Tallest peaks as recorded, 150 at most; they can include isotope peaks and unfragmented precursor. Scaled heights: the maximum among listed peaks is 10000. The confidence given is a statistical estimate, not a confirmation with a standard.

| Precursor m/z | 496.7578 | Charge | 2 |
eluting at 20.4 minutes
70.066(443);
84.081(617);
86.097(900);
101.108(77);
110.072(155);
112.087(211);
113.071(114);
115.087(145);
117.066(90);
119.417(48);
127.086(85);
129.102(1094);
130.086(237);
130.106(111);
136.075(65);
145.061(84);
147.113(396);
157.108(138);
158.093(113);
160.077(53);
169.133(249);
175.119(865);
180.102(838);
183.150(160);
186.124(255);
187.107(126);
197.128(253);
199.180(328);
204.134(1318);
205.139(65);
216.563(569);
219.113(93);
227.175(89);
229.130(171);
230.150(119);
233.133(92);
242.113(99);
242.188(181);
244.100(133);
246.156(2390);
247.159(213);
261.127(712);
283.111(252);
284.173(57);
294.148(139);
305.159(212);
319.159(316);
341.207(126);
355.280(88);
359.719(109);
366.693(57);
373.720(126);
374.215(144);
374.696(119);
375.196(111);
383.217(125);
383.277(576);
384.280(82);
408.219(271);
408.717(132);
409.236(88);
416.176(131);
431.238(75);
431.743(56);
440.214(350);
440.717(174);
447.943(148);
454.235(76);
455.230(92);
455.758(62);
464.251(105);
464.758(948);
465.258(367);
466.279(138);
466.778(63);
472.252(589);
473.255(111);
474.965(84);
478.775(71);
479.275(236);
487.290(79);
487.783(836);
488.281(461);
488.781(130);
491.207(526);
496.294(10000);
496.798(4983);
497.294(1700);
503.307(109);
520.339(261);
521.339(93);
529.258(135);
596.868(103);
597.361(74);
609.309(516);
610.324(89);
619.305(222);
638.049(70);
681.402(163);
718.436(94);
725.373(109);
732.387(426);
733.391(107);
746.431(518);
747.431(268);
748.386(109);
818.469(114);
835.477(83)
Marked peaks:
- 204.134: y2
- 129.102: y1-H2O
- 464.758: p-CH4SO^2
- 86.097: imm(L/I)
- 261.127: b2
- 84.081: imm(K-NH3)
- 491.207: y5
- 732.387: y7
- 147.113: y1
- 465.258: p-CH4SO^2 isotope
- 440.214: y8^2
- 319.159: y3
- 408.219: y8-CH4SO^2
- 186.124: y2-H2O
- 197.128: b2-CH4SO
- 130.086: y1-NH3
- 619.305: y6
- 440.717: y8^2 isotope
- 374.215: b3
- 408.717: y8-CH4SO^2 isotope
- 416.176: y4-H2O
- 187.107: y2-NH3
- 130.106: y1-H2O isotope
- 733.391: y7 isotope
- 233.133: a2
- 101.108: imm(K)
- 205.139: y2 isotope
- 366.693: y7^2
Match: LM(+15.99)LKGDDGK
Probability correct: 0.99
Could also be: -
PTMs: oxidation on M2
Explained intensity: 24%
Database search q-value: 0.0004
Measured neutral mass: 991.501 Da

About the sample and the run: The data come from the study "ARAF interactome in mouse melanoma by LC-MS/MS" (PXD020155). The biological material was derived from Mus musculus. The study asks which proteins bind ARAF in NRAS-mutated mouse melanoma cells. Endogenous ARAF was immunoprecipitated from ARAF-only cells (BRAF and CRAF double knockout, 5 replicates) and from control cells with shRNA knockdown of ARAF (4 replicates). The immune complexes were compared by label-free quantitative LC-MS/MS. Sample details: strain: NRAS-mutated mouse melanoma cells; material: cultured melanoma cells; medium: HAM F-12 with 10% fetal bovine serum; extract: anti-ARAF immunoprecipitation, on-bead tryptic digest. The protease used was trypsin. The mass spectrometer used was Q Exactive HF-X, with HCD as the fragmentation method.